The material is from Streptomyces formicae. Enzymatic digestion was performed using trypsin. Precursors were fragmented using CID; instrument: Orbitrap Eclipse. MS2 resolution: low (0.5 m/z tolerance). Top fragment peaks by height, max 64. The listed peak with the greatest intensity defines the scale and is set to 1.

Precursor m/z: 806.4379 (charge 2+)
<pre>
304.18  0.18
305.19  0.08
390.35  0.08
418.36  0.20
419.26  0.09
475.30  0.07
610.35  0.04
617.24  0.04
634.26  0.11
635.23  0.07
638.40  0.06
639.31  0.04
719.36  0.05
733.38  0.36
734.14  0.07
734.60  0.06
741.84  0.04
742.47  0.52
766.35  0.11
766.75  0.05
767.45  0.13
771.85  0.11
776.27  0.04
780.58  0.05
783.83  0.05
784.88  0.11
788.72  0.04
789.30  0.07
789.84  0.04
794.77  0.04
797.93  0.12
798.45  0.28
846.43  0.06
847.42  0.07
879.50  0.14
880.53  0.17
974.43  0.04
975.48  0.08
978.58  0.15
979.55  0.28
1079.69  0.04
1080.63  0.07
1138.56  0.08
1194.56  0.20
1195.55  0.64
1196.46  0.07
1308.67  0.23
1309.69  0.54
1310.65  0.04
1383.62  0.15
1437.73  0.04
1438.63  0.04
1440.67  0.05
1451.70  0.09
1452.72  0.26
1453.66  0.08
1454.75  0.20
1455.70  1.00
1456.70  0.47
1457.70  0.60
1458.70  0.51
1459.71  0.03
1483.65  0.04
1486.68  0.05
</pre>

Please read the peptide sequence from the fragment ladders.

The precursor m/z of 806.4379 at charge 2+ translates to a neutral mass of 1610.861 Da.

Reading the y ions from the C-terminus, with water plus a proton (19.018) as the start:
y2 304.18: +285.16 = a gap that may be E + R, or V + W (this step gives no order)
y ion 634.26: +330.08 = an unresolved gap
y ion 733.38: +99.12 = V
y ion 846.43: +113.05 = L/I
y ion 974.43: +128.00 = Q
y ion 1194.56: +220.13 = a gap that may be G + Y (this step gives no order)
Interval from the last y ion to the full peptide (MH+): 417.31 = L/I with the terminal +304.21

b ions in order from the N-terminus, measured from a proton (1.007):
b1 418.36: +417.35 = L/I with the terminal +304.21
b2 475.30: +56.94 = G
b3 638.40: +163.10 = Y
b4 766.35: +127.95 = Q
b5 879.50: +113.15 = L/I
b6 978.58: +99.08 = V
b7 1079.69: +101.11 = T
b9 1308.67: +228.98 = a gap that may be D + N, or Q + T (this step gives no order)
Between the last b ion and the whole peptide (MH+ - H2O): 285.19 = a gap that may be E + R, or V + W (this step gives no order)

These steps get as far as (+304.21)-LGYQLVT<gap 228.98><gap 285.16>, leaving the gaps open. I and L are not distinguished.

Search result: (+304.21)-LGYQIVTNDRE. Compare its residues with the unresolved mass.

228.98 Da is ND, whose residues add up to 229.070.
285.16 Da is RE, whose residues add up to 285.144.
The peptide's calculated mass is 1610.859 Da.

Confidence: 99%
Fragment matches: y2 304.18, y5 634.26, y6 733.38, y7 846.43, y8 974.43, y10 1194.56, b1 418.36, b2 475.30, b3 638.40, b4 766.35, b5 879.50, b6 978.58, b7 1079.69, b9 1308.67, y5-17 617.24, a1 390.35, a3 610.35